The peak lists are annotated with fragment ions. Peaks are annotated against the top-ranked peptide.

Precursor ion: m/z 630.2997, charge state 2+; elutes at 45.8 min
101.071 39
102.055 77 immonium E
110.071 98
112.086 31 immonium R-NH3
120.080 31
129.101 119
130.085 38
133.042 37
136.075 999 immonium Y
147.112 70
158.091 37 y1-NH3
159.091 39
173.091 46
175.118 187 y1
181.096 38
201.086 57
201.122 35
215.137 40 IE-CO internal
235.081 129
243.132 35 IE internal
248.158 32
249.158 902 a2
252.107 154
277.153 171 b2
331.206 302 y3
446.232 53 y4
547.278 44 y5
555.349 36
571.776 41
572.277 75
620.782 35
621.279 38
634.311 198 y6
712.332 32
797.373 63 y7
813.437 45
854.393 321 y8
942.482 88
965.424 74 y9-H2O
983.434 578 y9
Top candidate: YIEGYSTDGVR (0.99)
Modified residues: none; Calculated mass: 1258.5830 Da; Precursor mass error: +1.5 ppm; Cleavages seen: 8 of 10; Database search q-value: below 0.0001; Protein match: Pre-mRNA-processing factor 39 (PRPF39, A0A671YNW2); Residues: 510-520; Species: Sparus aurata; Precursor neutral mass: 1258.585 Da; Order taken from the database: Y1-I2, G9-V10

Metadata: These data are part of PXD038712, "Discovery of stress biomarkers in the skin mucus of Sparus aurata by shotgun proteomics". The origin of the sample is Sparus aurata. Conditions of this sample: material: skin mucus; treatment: hypoxia. The proteins underwent trypsin digestion. Source instrument: Q Exactive.